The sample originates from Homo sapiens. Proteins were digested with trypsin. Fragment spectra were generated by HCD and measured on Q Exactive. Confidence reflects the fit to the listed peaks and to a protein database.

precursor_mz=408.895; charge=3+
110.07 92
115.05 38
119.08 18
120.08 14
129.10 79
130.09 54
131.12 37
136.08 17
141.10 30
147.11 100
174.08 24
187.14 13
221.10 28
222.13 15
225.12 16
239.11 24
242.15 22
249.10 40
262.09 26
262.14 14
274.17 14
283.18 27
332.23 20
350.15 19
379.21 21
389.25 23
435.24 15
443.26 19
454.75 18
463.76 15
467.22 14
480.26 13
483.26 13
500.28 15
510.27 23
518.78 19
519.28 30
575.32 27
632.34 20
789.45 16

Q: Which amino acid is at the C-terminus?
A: Lysine (K)

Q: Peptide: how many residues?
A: 9 amino acid residues.

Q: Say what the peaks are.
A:
mz,ion
147.11,y1
389.25,y2
632.34,y4
242.15,b2
379.21,b3
480.26,b4
129.10,y1-18
130.09,y1-17
500.28,y3-17
483.26,y7-18^2
225.12,b2-17
467.22,int(HTLD)
110.07,imm(H)

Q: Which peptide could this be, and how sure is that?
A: LQHTLDQK[+114.0429]K (confident, 99%)

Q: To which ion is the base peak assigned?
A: The identity of the m/z 147.11 peak is y1: the last residue (K), charge 1+.

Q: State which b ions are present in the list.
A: b2, b3 and b4.

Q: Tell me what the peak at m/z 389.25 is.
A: The ion y2 accounts for m/z 389.25: the last 2 residues (KK), charge 1+.